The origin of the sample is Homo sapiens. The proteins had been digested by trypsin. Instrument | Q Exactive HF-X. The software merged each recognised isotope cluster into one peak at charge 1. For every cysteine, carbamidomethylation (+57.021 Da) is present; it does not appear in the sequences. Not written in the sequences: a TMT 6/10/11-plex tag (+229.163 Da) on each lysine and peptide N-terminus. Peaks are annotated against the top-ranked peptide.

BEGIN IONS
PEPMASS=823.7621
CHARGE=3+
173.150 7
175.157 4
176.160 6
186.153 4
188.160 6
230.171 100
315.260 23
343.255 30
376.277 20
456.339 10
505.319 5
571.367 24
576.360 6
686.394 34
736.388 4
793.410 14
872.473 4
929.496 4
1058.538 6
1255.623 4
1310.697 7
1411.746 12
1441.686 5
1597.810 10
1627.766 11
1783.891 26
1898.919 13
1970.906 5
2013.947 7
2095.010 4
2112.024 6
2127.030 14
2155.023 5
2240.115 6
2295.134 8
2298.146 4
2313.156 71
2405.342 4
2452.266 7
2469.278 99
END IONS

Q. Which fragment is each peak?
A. y1 at 376.277, y2 at 505.319, y3 at 576.360, y4 at 736.388, y5 at 793.410, y7 at 1310.697, y8 at 1411.746, y10 at 1597.810, y11 at 1783.891, y12 at 1898.919, y13 at 2013.947, y14 at 2127.030, b1 at 343.255, b2 at 456.339, b3 at 571.367, b4 at 686.394, b5 at 872.473, b6 at 929.496, b7 at 1058.538, a1 at 315.260, prec at 2469.278, cleaved tag at 230.171

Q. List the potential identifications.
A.
#1 ILDDWGETCKGCAEK 99%

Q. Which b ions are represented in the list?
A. b1, b2, b3, b4, b5, b6 and b7.